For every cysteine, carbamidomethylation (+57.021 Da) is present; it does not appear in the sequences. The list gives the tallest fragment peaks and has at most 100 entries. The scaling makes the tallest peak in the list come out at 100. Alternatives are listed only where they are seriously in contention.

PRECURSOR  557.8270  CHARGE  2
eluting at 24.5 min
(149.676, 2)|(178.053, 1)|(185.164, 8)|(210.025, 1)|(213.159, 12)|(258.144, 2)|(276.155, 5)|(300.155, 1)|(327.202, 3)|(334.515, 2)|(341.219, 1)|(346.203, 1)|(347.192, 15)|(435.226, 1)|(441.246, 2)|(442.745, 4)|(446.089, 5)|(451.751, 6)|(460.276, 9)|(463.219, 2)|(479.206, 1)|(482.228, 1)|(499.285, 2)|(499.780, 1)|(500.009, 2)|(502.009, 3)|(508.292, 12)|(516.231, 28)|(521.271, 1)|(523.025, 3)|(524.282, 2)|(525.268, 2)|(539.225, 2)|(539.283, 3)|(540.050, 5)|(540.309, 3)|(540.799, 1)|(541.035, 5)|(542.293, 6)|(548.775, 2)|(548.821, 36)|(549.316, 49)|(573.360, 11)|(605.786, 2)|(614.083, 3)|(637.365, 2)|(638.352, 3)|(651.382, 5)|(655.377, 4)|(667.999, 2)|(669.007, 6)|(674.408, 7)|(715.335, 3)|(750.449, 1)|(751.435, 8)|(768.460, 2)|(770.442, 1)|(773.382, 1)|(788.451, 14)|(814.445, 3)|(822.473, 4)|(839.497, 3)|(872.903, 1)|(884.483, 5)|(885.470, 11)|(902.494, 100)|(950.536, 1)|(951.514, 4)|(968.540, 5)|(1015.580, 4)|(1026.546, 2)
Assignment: VLNNTLLAEK - confident
Mods: none
Calculated monoisotopic mass: 1113.6394 Da
Intensity explained: 78%
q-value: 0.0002
From protein: Bifunctional protein FolD (folD, Q99V34)
Protein positions: 270-279
Protein's organism: Staphylococcus aureus
Measured neutral mass: 1113.639 Da
Labelled peaks:
185.16 → a2
213.16 → b2
258.14 → y2-H2O
276.16 → y2
327.20 → b3
347.19 → y3
441.25 → b4
442.75 → y8-H2O 2+
451.75 → y8 2+
460.28 → y4
499.29 → y9-H2O 2+
499.78 → y9-NH3 2+
508.29 → y9 2+
524.28 → b5-H2O
525.27 → b5-NH3
542.29 → b5
548.82 → precursor-H2O 2+
549.32 → precursor-NH3 2+
573.36 → y5
637.37 → b6-H2O
638.35 → b6-NH3
655.38 → b6
674.41 → y6
750.45 → b7-H2O
751.44 → b7-NH3
768.46 → b7
770.44 → y7-H2O
788.45 → y7
822.47 → b8-NH3
839.50 → b8
884.48 → y8-H2O
885.47 → y8-NH3
902.49 → y8
950.54 → b9-H2O
951.51 → b9-NH3
968.54 → b9
1015.58 → y9

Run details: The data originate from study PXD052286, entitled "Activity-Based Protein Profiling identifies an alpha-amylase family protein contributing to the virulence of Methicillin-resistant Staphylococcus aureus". Taxon: Staphylococcus aureus. Recorded for this sample: strain: USA300 JE2; material: cells; medium: tryptic soy agar with 100 mM MgCl2; time: 24 h growth; extract: streptavidin enrichment of probe-labelled proteins. Peptides were produced with trypsin as the protease. Mass spectrometer: LTQ Orbitrap. Fragmentation method: CID.